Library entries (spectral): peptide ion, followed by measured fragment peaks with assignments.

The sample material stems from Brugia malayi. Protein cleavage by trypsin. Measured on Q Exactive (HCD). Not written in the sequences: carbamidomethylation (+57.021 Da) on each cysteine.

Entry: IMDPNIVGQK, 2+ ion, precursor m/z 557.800
101.071	6	imm(Q)
102.055	3	?
104.053	8	imm(M)
110.071	3	?
120.081	4	?
124.112	20	?
125.071	3	?
129.065	5	?
129.102	18	y1-H2O
130.086	10	y1-NH3
136.075	4	?
147.112	16	y1
157.096	3	int. VG
167.081	7	?
169.060	5	?
169.133	100	?
172.115	7	?
175.118	3	?
183.112	3	?
184.107	6	int. PN-CO
185.091	6	int. DP-CO
185.164	3	int. IV-CO
186.086	4	int. GQ
187.143	3	?
195.076	4	?
197.127	3	?
200.139	7	int. NI-CO
212.102	50	int. PN
213.086	9	int. DP
213.159	3	int. IV
217.136	78	a2
228.104	3	?
228.133	4	int. NI
240.133	3	?
245.131	17	b2
247.074	6	int. MD
257.159	5	y2-H2O
258.144	8	y2-NH3
275.170	3	y2
280.164	5	?
285.155	3	int. VGQ
297.154	4	?
297.190	4	?
309.118	3	?
315.165	5	y3-NH3
325.185	23	int. PNI
327.128	16	int. DPN
332.191	26	y3
360.157	15	b3
378.222	10	y7 2+
396.259	2	?
412.217	6	?
414.233	2	y4-NH3
424.254	5	int. PNIV
431.259	21	y4
435.735	4	y8 2+
440.212	10	int. DPNI
539.280	3	?
544.343	7	y5
658.386	6	y6
738.412	3	y7-NH3
755.437	66	y7
870.464	68	y8
1001.505	17	y9
ID confidence: very strong

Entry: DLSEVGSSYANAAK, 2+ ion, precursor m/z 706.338
102.055	4	imm(E)
110.072	5	?
120.081	7	?
126.055	3	?
129.066	3	?
129.102	16	y1-H2O
130.086	8	y1-NH3
136.076	22	imm(Y)
138.091	3	?
141.102	7	?
147.113	12	y1
156.102	4	?
157.061	3	?
158.092	4	int. AN-CO
167.092	4	?
171.076	5	?
175.119	3	?
176.107	3	?
183.113	14	?
186.087	9	int. AN
189.087	13	int. SE-CO
199.071	12	int. SE-H2O
201.123	100	a2
207.113	3	int. YA-CO
211.108	5	b2-H2O
214.082	4	?
214.119	6	?
217.082	23	int. SE
218.150	9	y2
223.108	5	?
229.118	31	b2
235.108	4	int. YA
240.098	4	?
240.134	3	?
257.124	8	int. ANA
260.124	9	?
270.145	4	?
280.129	6	?
289.187	7	y3
298.140	26	b3-H2O
315.166	3	?
316.150	17	b3
340.149	4	?
349.151	4	int. YAN
355.161	3	?
359.193	9	?
386.204	5	y4-NH3
403.230	10	y4
409.172	3	int. SSYA
427.182	19	b4-H2O
445.192	7	b4
474.265	7	y5
526.253	4	b5-H2O
544.262	4	b5
581.303	8	?
637.332	5	y6
651.271	3	?
724.361	8	y7
811.395	12	y8
850.402	3	y9-H2O
868.415	61	y9
967.486	21	y10
1096.526	6	y11
1183.560	9	y12
ID confidence: very strong

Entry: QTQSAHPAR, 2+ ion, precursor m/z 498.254
100.972	10	?
101.072	30	a1
103.316	8	?
107.498	9	?
110.072	100	imm(H)
124.534	8	?
130.037	9	?
137.522	8	?
140.071	34	?
167.082	11	?
169.061	9	?
169.098	15	int. PA
170.757	8	?
175.119	70	y1
178.242	8	?
180.946	8	?
184.108	26	?
185.093	22	?
186.124	12	?
194.093	20	?
194.101	11	?
195.077	12	?
195.315	10	?
198.088	9	?
209.104	16	int. AH
212.103	16	b2-H2O
216.051	10	?
222.116	23	?
235.119	9	int. HP
244.459	8	?
245.080	9	?
274.188	13	?
288.256	9	?
294.910	9	?
296.135	10	int. SAH
297.587	9	?
303.023	11	?
323.136	16	?
326.183	24	y3-NH3
337.159	8	?
343.209	96	y3
407.168	11	?
410.167	14	?
480.268	34	y4
489.250	36	precursor-H2O 2+
489.744	93	precursor-NH3 2+
551.305	20	y5
582.061	9	?
636.273	12	b6-NH3
638.339	27	y6
766.396	24	y7
769.890	10	?
897.607	10	?
ID confidence: very strong

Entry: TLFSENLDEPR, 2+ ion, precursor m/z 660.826
101.071	11	?
102.055	5	imm(E)
103.055	2	?
110.072	5	?
112.087	3	imm(R-NH3)
113.071	7	?
115.087	5	?
116.071	2	?
120.081	50	imm(F)
129.102	6	?
130.086	3	?
136.076	11	?
140.082	5	?
141.102	3	?
142.123	5	?
143.118	6	?
147.113	4	?
158.092	6	y1-NH3
159.091	3	?
161.074	4	?
162.091	2	?
169.097	3	?
173.129	3	?
175.119	17	y1
181.097	2	?
183.113	2	?
186.124	3	?
187.144	100	a2
189.087	3	int. SE-CO
197.128	3	b2-H2O
199.071	3	int. SE-H2O
199.180	4	?
200.139	3	int. NL-CO
201.123	2	?
207.113	5	int. FS-CO
212.139	2	?
215.139	32	b2
217.082	4	int. SE
217.097	4	int. FS-H2O
226.082	2	?
228.134	3	int. NL
233.165	2	?
235.108	4	int. FS
240.134	3	?
255.145	10	y2-NH3
272.172	47	y2
303.113	2	?
331.124	2	int. SEN
346.140	2	?
362.207	3	b3
383.204	3	y3-H2O
401.214	11	y3
516.242	10	y4
544.754	2	y9-H2O 2+
553.759	8	y9 2+
629.326	5	y5
743.368	14	y6
802.407	4	?
803.412	5	?
872.410	9	y7
917.436	2	?
918.440	3	?
959.443	29	y8
1106.511	33	y9
ID confidence: very strong

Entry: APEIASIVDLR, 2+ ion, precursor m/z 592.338
100.076	4	?
102.055	8	imm(E)
110.071	3	?
112.087	3	imm(R-NH3)
115.086	3	?
116.070	4	?
120.081	10	?
129.065	3	?
129.102	3	?
136.075	4	?
141.102	37	a2
145.097	3	?
156.113	8	?
157.133	3	int. IA-CO
158.092	12	y1-NH3
169.096	32	b2
173.128	11	int. SI-CO
175.118	35	y1
185.091	4	?
185.128	4	int. IA
197.128	7	?
199.107	25	int. PE-CO
199.179	3	?
201.123	11	int. SI
213.086	7	?
215.138	9	int. EI-CO
227.102	44	int. PE
243.133	5	int. EI
253.165	3	?
254.148	11	int. IAS-H2O
270.107	6	?
270.143	4	a3
271.175	10	y2-NH3
272.159	5	int. IAS
280.128	7	b3-H2O
288.202	100	y2
298.138	31	b3
312.189	3	?
337.185	3	?
340.185	11	int. PEI
355.196	4	?
369.175	3	?
383.190	5	?
383.227	12	a4
402.244	3	?
403.227	5	y3
411.222	12	b4
454.265	3	a5
482.259	5	b5
502.296	8	y4
505.802	15	?
515.328	6	?
556.817	12	y10 2+
615.381	7	y5
628.410	10	?
702.411	30	y6
773.448	49	y7
798.516	10	?
886.531	26	y8
896.466	4	b9
913.543	6	?
997.567	3	y9-H2O
1010.593	5	?
1015.574	19	y9
ID confidence: very strong